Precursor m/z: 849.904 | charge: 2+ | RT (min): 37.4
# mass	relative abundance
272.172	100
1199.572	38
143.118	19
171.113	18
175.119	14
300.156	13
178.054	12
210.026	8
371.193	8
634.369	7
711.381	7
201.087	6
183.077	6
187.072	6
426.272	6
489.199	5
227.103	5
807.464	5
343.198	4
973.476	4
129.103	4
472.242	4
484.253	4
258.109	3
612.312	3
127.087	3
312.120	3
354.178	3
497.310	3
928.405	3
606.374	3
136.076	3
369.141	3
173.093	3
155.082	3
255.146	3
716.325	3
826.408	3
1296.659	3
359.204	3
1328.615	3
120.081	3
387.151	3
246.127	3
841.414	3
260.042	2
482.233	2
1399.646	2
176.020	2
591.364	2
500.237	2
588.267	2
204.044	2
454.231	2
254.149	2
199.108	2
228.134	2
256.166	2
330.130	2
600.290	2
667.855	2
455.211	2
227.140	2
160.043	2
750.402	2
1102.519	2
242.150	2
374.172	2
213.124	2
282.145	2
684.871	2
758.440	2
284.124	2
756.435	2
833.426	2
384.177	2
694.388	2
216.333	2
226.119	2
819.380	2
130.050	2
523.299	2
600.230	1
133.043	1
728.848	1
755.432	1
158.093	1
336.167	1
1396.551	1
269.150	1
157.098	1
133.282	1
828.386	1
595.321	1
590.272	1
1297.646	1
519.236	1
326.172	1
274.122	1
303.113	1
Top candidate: GIEAEPEFDVQPDPR, 0.99
Molecular formula: C74H111N19O27; Calculated monoisotopic mass: 1697.7897 Da; Matched intensity: 65%; Bond coverage: 12 of 14; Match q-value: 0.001; Neutral mass: 1697.793 Da
Annotation: y2 272.17, y10 1199.57, a2 143.12, b2 171.11, y1 175.12, b3 300.16, b4 371.19, y6 711.38, internal EA 201.09, internal EA-H2O 183.08, internal PEFD 489.20, internal EP 227.10, a4 343.20, y8 973.48, a5 472.24, y4 484.25, y5 612.31, internal EAE-H2O 312.12, internal EA-CO 173.09, y2-NH3 255.15, internal PEFDVQ 716.33, y7 826.41, y11 1328.62, Imm-F 120.08, y12 1399.65, b5 500.24, internal PEFDV 588.27, internal EP-CO 199.11, internal VQ 228.13, internal EAE 330.13, y10^2 600.29, y9 1102.52, internal PEF 374.17, b3-H2O 282.15, internal QP 226.12, y1-NH3 158.09

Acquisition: The sample is from Candidatus Nitrospira inopinata. The proteins underwent trypsin digestion. Spectra from Q Exactive HF, fragmentation method HCD.